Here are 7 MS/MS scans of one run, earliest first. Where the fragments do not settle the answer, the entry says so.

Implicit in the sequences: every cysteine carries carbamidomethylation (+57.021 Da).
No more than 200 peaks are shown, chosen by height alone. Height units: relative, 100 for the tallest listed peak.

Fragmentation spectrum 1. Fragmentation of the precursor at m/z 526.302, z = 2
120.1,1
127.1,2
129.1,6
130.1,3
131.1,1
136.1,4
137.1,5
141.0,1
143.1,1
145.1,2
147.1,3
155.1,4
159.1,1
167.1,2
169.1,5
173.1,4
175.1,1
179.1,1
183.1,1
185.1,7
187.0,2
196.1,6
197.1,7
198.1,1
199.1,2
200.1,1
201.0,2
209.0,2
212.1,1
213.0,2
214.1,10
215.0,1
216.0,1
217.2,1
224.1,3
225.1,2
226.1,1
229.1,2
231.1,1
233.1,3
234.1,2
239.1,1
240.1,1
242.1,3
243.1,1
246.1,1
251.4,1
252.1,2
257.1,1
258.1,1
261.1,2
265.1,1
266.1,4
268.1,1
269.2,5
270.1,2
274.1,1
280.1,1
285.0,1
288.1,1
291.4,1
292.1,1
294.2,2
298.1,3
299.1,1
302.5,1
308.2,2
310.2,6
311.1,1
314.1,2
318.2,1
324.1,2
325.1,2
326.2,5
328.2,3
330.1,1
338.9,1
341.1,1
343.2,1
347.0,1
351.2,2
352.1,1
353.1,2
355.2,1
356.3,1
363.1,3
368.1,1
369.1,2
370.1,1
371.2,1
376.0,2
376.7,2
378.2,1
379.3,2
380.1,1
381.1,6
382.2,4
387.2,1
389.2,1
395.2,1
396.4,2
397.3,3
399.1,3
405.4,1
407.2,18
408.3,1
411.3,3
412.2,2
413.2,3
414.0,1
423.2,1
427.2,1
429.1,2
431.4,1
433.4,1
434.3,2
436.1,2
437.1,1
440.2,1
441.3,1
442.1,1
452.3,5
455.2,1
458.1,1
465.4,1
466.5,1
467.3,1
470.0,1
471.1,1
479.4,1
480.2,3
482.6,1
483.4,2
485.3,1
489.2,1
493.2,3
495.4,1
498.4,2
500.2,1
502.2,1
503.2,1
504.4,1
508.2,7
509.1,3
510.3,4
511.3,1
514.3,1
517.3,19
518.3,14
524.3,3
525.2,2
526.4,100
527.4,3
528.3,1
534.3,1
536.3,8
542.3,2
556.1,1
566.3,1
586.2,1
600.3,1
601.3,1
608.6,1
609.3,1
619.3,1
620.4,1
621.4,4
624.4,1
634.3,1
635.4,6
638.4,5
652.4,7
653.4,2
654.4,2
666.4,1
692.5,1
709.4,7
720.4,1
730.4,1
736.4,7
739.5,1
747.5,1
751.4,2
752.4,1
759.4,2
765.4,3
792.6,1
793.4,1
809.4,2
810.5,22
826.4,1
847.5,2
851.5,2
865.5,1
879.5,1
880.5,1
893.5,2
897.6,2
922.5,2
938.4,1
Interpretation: QITAQQINK[+8.0142] (confident, 99%)
Labelled peaks: [(137.1, "y1-H2O"), (155.1, "y1"), (214.1, "a2"), (224.1, "b2-H2O"), (242.1, "b2"), (252.1, "y2-NH3"), (269.2, "y2"), (326.2, "b3-NH3"), (343.2, "b3"), (510.3, "y4"), (511.3, "y4 isotope"), (517.3, "p-H2O^2"), (524.3, "b5-H2O"), (542.3, "b5"), (638.4, "y5"), (652.4, "b6-H2O"), (653.4, "b6-H2O isotope"), (709.4, "y6"), (765.4, "b7-H2O"), (810.5, "y7"), (897.6, "b8")]

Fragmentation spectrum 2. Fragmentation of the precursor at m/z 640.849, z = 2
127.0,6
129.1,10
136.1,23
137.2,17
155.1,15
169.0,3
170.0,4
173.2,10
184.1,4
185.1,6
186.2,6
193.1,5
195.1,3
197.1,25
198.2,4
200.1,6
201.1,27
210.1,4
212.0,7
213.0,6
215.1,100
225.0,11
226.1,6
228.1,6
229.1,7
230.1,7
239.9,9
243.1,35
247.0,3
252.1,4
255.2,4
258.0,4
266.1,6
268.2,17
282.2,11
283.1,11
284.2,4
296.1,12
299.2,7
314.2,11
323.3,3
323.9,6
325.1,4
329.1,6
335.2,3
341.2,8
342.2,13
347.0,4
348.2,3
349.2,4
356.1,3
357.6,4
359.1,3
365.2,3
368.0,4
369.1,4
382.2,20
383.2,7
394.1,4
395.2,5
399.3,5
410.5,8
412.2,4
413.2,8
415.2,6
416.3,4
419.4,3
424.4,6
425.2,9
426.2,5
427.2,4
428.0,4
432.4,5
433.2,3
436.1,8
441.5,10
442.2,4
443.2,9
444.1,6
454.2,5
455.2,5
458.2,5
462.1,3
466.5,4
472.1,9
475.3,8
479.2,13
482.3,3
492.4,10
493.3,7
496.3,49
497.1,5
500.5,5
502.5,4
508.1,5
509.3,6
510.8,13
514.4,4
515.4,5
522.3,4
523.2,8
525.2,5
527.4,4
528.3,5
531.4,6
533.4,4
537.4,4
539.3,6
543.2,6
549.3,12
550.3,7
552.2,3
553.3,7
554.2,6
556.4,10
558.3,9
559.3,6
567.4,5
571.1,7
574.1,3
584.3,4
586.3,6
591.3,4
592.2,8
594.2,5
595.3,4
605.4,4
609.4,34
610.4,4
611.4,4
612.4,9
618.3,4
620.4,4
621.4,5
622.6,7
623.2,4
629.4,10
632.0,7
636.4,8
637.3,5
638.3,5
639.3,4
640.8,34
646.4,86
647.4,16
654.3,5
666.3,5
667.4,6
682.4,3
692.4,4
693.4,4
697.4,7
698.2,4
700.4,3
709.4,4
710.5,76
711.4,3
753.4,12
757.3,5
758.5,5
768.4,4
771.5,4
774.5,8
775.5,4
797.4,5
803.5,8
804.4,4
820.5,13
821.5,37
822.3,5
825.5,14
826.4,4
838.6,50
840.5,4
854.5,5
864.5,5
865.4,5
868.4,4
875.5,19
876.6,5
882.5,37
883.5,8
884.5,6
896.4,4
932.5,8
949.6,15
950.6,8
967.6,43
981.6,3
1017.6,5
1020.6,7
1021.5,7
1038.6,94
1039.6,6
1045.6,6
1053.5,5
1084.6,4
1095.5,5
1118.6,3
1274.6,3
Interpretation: ELAEQTLNNIK[+8.0142] (confident, 99%)
Labelled peaks: [(155.1, "y1"), (215.1, "a2"), (243.1, "b2"), (268.2, "y2"), (296.1, "b3-H2O"), (314.2, "b3"), (365.2, "y3-NH3"), (382.2, "y3"), (415.2, "a4"), (425.2, "b4-H2O"), (443.2, "b4"), (479.2, "y4-NH3"), (496.3, "y4"), (497.1, "y4 isotope"), (609.4, "y5"), (610.4, "y5 isotope"), (654.3, "b6-H2O"), (692.4, "y6-H2O"), (693.4, "y6-NH3"), (710.5, "y6"), (711.4, "y6 isotope"), (820.5, "y7-H2O"), (821.5, "y7-NH3"), (822.3, "y7-NH3 isotope"), (838.6, "y7"), (967.6, "y8"), (1020.6, "y9-H2O"), (1021.5, "y9-NH3"), (1038.6, "y9"), (1039.6, "y9 isotope")]

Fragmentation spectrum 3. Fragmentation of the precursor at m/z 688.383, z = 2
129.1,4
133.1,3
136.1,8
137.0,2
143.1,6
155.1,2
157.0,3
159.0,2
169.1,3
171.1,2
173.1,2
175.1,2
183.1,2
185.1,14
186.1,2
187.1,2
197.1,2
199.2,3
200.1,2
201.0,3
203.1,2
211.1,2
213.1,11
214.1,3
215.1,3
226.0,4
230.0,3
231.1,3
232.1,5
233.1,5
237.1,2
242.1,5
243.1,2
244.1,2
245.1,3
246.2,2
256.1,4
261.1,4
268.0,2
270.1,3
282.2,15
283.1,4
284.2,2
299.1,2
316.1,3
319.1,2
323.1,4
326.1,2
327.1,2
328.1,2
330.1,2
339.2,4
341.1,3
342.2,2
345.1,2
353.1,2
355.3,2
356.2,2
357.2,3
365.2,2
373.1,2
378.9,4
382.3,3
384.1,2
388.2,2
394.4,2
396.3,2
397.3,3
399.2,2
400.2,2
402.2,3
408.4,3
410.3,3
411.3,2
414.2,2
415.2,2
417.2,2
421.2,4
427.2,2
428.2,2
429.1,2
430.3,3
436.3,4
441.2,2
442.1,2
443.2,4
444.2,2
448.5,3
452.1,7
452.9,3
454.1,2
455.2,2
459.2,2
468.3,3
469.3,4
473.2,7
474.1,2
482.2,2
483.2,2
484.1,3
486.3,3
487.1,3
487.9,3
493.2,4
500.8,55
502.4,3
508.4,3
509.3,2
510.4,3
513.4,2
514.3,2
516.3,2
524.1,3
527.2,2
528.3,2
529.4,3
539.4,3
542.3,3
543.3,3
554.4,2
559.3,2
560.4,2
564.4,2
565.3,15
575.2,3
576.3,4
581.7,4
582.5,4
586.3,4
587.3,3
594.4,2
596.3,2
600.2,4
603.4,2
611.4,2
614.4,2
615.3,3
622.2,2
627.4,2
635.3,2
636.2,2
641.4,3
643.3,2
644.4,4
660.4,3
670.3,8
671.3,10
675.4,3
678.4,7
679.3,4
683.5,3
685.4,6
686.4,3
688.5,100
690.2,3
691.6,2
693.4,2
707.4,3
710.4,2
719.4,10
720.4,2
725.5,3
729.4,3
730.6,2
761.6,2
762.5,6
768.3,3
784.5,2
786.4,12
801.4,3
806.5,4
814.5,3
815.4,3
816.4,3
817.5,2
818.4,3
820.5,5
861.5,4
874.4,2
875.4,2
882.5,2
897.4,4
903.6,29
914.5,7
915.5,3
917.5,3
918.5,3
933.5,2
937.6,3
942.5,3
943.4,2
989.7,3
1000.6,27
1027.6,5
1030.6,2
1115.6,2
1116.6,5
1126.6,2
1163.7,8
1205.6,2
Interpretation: IVYPPQLPGEPR[+10.0083] (confident, 99%)
Labelled peaks: [(136.1, "imm Y"), (185.1, "y1 or a2"), (213.1, "b2"), (282.2, "y2"), (452.1, "y8^2"), (468.3, "y4"), (473.2, "b4"), (474.1, "b4 isotope"), (500.8, "y9^2"), (542.3, "a5"), (565.3, "y5"), (660.4, "y6-H2O"), (678.4, "y6"), (679.3, "y6 isotope"), (806.5, "y7"), (903.6, "y8"), (1000.6, "y9"), (1163.7, "y10")]

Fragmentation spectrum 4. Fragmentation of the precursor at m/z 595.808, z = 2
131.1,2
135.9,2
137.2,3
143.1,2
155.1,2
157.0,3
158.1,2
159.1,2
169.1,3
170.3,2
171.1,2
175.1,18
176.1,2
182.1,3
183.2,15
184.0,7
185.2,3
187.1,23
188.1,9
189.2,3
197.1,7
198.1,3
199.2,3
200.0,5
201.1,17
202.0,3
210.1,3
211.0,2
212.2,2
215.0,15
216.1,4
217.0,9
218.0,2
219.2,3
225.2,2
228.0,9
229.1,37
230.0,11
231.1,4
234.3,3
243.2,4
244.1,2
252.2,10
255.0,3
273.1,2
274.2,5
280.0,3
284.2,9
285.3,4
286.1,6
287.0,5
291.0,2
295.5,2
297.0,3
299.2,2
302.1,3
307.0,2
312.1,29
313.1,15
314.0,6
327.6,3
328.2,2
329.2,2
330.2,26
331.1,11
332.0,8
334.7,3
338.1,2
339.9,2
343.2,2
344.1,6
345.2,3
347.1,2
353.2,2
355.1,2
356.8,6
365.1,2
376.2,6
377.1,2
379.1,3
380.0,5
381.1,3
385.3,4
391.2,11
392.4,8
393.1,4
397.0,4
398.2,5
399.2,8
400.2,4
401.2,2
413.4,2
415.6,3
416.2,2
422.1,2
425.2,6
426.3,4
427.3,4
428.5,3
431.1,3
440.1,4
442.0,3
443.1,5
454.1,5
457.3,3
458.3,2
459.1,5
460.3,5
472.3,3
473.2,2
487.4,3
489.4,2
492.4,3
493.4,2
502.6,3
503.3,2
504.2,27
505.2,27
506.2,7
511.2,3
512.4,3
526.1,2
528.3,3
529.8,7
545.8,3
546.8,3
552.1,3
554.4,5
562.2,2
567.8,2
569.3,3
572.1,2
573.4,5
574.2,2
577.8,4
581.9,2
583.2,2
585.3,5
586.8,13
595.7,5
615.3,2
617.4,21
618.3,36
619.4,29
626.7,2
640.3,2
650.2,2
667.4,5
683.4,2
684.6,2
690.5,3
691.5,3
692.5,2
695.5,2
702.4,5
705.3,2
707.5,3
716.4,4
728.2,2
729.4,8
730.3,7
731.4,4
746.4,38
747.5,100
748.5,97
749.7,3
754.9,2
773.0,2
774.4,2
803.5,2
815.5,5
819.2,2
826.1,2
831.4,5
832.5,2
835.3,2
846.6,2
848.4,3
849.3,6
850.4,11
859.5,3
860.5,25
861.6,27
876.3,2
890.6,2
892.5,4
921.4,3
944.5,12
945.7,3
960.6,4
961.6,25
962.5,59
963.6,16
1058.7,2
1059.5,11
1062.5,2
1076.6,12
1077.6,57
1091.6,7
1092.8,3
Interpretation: VEFILEQM[+15.9949]R[+10.0083] (leaning, 80%)
Labelled peaks: [(201.1, "a2"), (229.1, "b2"), (376.2, "b3"), (377.1, "b3 isotope"), (489.4, "b4"), (586.8, "p-H2O^2"), (702.4, "y5"), (815.5, "y6"), (859.5, "b7"), (944.5, "y7-H2O"), (945.7, "y7-H2O isotope"), (962.5, "y7"), (963.6, "y7 isotope"), (1091.6, "y8")]

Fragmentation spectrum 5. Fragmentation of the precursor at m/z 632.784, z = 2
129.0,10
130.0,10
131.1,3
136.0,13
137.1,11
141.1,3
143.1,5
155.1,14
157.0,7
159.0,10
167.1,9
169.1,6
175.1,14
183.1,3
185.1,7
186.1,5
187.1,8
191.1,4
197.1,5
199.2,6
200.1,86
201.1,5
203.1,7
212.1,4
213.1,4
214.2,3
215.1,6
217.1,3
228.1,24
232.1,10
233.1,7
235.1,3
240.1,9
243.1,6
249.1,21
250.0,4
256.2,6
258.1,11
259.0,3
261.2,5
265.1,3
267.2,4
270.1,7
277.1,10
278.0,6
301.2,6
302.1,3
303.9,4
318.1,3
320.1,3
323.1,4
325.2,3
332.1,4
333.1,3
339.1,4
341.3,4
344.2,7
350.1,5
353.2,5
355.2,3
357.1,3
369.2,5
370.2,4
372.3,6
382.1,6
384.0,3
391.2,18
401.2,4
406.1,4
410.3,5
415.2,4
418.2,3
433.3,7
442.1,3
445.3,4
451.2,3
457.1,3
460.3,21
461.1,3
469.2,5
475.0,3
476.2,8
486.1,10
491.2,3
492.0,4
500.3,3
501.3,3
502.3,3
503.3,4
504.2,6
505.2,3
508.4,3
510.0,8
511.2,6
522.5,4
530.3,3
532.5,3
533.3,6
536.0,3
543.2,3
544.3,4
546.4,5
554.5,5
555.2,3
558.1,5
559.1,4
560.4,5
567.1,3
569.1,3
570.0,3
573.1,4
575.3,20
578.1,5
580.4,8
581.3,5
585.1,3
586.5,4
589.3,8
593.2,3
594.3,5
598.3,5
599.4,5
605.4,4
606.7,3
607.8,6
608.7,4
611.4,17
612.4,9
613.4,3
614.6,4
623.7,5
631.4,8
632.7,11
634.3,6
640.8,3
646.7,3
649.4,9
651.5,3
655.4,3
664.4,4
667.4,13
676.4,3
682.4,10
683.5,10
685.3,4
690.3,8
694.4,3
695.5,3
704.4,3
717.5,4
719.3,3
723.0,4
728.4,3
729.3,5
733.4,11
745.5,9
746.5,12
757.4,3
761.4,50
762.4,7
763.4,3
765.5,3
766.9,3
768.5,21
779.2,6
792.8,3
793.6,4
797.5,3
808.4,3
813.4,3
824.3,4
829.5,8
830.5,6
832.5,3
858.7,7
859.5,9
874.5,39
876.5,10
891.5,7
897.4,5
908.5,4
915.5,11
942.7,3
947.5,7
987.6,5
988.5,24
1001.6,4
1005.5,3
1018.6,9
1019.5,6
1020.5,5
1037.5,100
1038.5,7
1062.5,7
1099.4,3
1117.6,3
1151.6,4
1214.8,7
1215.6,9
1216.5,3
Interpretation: SDFFTSFYDK[+8.0142] (fairly confident, 90%)
Labelled peaks: [(136.0, "imm Y"), (155.1, "y1"), (175.1, "a2"), (185.1, "b2-H2O"), (203.1, "b2"), (350.1, "b3"), (433.3, "y3"), (598.3, "b5"), (649.4, "y5-H2O"), (667.4, "y5"), (685.3, "b6"), (768.5, "y6"), (915.5, "y7")]

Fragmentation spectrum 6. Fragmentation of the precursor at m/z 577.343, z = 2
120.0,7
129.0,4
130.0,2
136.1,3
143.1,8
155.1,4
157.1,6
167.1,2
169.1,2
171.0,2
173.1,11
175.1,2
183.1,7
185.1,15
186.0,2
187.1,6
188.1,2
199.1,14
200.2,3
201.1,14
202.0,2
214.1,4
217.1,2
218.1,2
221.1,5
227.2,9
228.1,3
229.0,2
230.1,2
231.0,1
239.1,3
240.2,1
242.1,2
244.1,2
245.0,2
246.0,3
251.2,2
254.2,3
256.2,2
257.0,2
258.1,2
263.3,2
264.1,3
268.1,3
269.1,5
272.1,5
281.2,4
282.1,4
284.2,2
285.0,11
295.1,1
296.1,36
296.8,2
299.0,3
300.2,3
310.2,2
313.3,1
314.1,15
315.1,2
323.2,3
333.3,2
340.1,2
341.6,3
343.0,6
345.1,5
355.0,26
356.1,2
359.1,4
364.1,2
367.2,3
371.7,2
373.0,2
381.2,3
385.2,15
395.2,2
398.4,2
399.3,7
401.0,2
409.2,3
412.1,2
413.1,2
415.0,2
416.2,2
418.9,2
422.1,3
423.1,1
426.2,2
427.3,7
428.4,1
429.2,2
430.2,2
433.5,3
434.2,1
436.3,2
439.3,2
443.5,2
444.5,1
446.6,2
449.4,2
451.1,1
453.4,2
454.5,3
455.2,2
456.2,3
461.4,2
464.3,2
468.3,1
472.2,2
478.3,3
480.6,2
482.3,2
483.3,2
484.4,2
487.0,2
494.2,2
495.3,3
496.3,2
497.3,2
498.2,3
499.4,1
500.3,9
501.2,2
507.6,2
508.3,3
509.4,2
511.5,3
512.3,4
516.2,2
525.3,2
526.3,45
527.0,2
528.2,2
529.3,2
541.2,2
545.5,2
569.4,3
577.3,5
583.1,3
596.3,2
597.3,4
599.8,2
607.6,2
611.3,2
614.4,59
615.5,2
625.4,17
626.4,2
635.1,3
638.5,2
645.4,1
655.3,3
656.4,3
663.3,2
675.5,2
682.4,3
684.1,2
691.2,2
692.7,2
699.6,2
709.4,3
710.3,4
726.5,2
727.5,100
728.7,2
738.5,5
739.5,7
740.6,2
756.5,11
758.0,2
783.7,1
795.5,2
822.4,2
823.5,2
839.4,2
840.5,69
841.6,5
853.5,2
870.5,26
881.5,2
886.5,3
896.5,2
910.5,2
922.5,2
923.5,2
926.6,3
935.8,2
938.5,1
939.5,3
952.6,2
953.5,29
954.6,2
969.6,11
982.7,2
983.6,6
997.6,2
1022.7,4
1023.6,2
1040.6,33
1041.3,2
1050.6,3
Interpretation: LSLLLNDISR[+10.0083] (confident, 99%)
Labelled peaks: [(167.1, "y1-H2O"), (173.1, "a2"), (183.1, "b2-H2O"), (185.1, "y1"), (201.1, "b2"), (272.1, "y2"), (296.1, "b3-H2O"), (314.1, "b3"), (367.2, "y3-H2O"), (385.2, "y3"), (399.3, "a4"), (427.3, "b4"), (428.4, "b4 isotope"), (500.3, "y4"), (501.2, "y4 isotope"), (596.3, "y5-H2O"), (597.3, "y5-NH3"), (614.4, "y5"), (615.5, "y5 isotope"), (709.4, "y6-H2O"), (727.5, "y6"), (840.5, "y7"), (841.6, "y7 isotope"), (952.6, "b9-NH3"), (953.5, "y8"), (954.6, "y8 isotope"), (969.6, "b9"), (1040.6, "y9")]

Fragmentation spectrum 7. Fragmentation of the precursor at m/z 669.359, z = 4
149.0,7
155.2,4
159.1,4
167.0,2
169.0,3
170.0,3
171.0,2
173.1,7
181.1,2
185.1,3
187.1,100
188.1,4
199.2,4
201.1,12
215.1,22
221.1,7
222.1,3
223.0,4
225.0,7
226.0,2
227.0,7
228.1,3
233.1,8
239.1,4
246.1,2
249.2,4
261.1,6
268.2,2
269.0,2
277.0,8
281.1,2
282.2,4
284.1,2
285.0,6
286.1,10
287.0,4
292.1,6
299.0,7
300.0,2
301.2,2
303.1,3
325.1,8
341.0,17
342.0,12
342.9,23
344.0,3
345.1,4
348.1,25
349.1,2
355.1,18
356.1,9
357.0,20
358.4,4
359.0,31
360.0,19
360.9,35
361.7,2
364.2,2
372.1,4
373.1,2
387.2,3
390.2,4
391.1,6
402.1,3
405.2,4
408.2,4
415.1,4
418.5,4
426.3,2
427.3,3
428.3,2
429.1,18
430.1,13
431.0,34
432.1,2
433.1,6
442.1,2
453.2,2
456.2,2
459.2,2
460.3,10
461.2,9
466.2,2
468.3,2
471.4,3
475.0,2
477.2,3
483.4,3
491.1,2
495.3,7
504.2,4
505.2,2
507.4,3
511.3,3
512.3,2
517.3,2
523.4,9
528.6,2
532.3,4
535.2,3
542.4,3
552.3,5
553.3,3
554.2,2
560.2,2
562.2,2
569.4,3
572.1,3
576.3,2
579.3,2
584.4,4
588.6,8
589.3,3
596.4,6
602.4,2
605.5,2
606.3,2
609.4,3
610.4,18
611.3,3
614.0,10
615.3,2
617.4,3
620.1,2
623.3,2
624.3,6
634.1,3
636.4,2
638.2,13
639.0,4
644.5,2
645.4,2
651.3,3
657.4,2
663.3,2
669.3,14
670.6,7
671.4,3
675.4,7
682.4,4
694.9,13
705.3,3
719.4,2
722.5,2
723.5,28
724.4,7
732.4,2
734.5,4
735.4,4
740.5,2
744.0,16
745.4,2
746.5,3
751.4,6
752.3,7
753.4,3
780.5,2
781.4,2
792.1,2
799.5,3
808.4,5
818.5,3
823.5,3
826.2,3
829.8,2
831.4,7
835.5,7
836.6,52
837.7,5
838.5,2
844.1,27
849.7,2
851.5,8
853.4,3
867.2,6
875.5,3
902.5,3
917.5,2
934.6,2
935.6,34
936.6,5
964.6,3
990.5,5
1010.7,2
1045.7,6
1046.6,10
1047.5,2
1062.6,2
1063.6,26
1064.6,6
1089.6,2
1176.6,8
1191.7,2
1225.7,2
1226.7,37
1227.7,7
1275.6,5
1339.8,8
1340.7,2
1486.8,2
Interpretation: INALTAASEAACLIVSVDETIK[+8.0142]NPR[+10.0083] (fairly confident, 90%)
Labelled peaks: [(185.1, "y1"), (532.3, "y4"), (584.4, "b6"), (638.2, "b7-NH3 or y11^2"), (694.9, "y12^2"), (746.5, "y6"), (875.5, "y7"), (990.5, "y8"), (1089.6, "y9"), (1176.6, "y10")]

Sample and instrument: Species of origin: Homo sapiens. Sample details: strain: HEK293 Flp-In T-REx; material: whole cell lysate; medium: SILAC DMEM high glucose with 10% dialyzed FBS; time: 72 h after siRNA transfection; silac mix: TRABD siRNA versus non-targeting siRNA. The proteins underwent trypsin digestion. These are HCD spectra acquired on Orbitrap Ascend. Fragment tolerance: 0.5 m/z.